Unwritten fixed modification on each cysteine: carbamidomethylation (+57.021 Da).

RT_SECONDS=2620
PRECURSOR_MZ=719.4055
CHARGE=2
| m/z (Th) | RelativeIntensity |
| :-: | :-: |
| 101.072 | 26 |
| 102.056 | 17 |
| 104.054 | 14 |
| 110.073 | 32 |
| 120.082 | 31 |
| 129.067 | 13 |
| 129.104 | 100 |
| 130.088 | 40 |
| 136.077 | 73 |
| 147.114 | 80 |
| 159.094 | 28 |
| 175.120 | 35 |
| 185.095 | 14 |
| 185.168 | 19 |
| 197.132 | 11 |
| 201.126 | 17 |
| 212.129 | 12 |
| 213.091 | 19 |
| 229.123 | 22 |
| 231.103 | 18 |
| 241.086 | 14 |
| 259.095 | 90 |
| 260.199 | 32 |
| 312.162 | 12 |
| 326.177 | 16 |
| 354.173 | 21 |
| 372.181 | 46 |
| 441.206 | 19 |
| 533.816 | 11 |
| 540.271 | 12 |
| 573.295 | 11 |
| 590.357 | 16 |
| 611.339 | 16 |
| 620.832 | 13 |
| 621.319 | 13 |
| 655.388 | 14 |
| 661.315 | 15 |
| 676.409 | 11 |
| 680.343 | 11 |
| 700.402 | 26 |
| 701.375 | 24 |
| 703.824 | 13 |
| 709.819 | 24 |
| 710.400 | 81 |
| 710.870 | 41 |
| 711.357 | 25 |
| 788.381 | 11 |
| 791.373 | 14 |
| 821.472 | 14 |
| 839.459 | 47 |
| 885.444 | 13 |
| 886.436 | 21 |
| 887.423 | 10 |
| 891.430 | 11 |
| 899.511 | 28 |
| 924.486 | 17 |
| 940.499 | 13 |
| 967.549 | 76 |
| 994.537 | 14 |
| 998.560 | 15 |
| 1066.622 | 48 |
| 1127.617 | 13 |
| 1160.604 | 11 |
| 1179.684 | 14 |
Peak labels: 102.056 a1, 129.104 y1-H2O, 130.088 y1-NH3, 136.077 imm(Y), 147.114 y1, 231.103 a2, 241.086 b2-H2O, 259.095 b2, 260.199 y2, 354.173 b3-H2O, 372.181 b3, 533.816 y9++, 590.357 y10++, 611.339 y5, 710.400 parent-H2O++, 711.357 b6-NH3, 839.459 y7, 967.549 y8, 1066.622 y9, 1160.604 b10-H2O
Rank 1: EEIVKEVSTYIK
Match probability: 0.99
Elemental formula: C65H108N14O22
Backbone bonds with an ion: 7 of 11
Measured neutral mass: 1436.796 Da
Peptide ends: one end was not made by the enzyme
Order taken from the database: E6-V7, S8-Y10

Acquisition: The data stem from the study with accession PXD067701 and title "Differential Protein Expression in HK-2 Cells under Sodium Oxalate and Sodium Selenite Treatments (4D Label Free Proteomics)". Origin (species): Homo sapiens. Enzymatic digestion was performed using trypsin. Which instrument and fragmentation? Q Exactive and HCD.